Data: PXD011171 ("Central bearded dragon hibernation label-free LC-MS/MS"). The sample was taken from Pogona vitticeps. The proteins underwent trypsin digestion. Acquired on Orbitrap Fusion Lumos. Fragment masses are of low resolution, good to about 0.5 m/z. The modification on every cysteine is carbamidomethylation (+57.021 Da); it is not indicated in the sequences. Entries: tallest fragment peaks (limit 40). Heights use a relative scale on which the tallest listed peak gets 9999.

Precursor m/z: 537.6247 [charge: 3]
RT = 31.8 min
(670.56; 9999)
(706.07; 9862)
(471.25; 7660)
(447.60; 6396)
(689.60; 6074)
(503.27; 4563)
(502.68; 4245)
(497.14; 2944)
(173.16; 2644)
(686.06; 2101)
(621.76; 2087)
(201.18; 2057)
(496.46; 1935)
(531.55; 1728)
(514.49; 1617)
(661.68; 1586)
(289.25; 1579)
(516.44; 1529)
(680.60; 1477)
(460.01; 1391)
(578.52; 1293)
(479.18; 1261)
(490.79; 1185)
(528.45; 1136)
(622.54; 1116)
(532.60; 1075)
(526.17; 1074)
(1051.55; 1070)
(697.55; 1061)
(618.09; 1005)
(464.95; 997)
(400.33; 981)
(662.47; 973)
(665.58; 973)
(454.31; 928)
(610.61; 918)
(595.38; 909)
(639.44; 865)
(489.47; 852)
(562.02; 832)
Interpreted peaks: y2 +NR (289.25), y7(2+) (400.33), y8(2+) +E (464.95), y9(2+) +V (514.49), y10(2+) +K (578.52), y11(2+) +S (621.76), y12(2+) +P (670.56), y12(3+) (447.60), y13(2+) +A (706.07), y13(3+) (471.25), b2 +TV (201.18), b10(2+) (490.79), b11 +A (1051.55), b11(2+) (526.17), b12-H2O(2+) (595.38), a2 (173.16)
Peptide matches:
1) TVAPSKVEAPARDNR	99%
PTMs: none
Elemental formula: C67H115N23O23
Mass error: -0.8 ppm
Matched intensity: 55%
Cleavages seen: 10 of 14
Protein's organism: Pogona vitticeps
Observed mass: 1609.852 Da